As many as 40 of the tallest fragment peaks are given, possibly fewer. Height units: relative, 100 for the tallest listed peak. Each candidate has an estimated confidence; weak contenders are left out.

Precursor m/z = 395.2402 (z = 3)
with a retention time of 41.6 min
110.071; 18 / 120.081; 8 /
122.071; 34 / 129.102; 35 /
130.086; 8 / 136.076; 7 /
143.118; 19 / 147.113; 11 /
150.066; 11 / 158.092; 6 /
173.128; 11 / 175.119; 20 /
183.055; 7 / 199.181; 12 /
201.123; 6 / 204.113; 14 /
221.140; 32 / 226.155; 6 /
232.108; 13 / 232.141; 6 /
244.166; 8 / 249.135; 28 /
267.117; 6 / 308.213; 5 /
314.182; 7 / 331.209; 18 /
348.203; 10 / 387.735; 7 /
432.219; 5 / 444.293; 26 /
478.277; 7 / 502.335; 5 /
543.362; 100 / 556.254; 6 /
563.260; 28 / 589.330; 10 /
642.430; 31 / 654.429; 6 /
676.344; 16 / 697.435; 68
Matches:
#1 KVEPDLKNLK | 0.90
Calculated monoisotopic mass: 1182.6972 Da
Share of listed intensity explained: 10%
Observed mass: 1182.699 Da
Fragment assignments: 129.102: y1-H2O | 130.086: y1-NH3 | 147.113: y1 | 308.213: y5++ | 502.335: y4

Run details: Proteins were proteolysed with trypsin. Precursors were fragmented using HCD; instrument: Orbitrap Exploris 480.